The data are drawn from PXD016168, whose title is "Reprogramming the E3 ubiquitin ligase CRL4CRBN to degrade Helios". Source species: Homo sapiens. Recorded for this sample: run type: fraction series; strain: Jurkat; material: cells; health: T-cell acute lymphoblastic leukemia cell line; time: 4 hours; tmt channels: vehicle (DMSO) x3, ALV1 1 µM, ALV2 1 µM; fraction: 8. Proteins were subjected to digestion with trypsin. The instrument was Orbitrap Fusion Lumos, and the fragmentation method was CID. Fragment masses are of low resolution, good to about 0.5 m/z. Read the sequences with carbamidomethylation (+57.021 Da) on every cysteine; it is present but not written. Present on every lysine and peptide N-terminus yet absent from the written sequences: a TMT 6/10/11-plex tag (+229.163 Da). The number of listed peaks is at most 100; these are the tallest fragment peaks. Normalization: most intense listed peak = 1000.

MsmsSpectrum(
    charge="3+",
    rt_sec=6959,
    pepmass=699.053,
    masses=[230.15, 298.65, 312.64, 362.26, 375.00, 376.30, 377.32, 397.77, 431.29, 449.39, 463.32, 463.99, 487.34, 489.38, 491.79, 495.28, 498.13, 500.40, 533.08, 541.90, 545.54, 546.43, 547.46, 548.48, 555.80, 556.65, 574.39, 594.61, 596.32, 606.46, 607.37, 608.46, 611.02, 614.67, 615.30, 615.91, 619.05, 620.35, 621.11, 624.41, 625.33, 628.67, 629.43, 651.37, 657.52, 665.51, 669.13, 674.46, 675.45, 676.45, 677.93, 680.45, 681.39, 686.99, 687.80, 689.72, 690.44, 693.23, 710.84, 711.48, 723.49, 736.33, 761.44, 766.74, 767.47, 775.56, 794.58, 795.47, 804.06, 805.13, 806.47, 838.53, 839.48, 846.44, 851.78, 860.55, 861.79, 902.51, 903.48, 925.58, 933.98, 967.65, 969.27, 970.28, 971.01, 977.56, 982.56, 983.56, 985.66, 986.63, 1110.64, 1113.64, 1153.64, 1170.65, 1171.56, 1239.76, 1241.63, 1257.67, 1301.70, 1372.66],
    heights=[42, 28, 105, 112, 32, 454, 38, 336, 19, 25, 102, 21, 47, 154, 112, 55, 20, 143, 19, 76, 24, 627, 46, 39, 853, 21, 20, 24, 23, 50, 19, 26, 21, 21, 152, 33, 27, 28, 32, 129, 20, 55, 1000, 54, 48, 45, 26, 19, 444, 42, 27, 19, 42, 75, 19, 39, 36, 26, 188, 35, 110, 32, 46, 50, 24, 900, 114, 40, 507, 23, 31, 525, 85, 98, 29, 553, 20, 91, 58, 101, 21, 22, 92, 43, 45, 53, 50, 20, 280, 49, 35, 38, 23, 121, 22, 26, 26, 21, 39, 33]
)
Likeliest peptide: GLSHVAMGQFYEGIK (99%)
Molecular formula: C90[13C]8H153N21[15N]2O25S; Matched intensity: 80%; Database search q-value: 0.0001; From protein: Tetratricopeptide repeat protein 13 (TTC13, Q8NBP0); Observed mass: 2094.137 Da; Stretches of unproven order: G1-S3
Fragment ions:
b4^2 312.64
b5^2 362.26
y1 376.30
y1 isotope 377.32
b6^2 397.77
b7^2 463.32
b3 487.34
y2 489.38
b8^2 491.79
y3 546.43
y3 isotope 547.46
b9^2 555.80
b4-18 606.46
b4-18 isotope 607.37
b4 624.41
b4 isotope 625.33
b10^2 629.43
y9^2 651.37
y4-18 657.52
y4 675.45
y4 isotope 676.45
y10^2 686.99
b11^2 710.84
b5 723.49
b12^2 775.56
b6 794.58
b6 isotope 795.47
b13^2 804.06
y5 838.53
y5 isotope 839.48
b14^2 860.55
b7 925.58
y6-18 967.65
b8 982.56
b8 isotope 983.56
y6 985.66
y6 isotope 986.63
b9 1110.64
y7 1113.64
y8 1170.65
y8 isotope 1171.56
b10 1257.67
y9 1301.70
y10 1372.66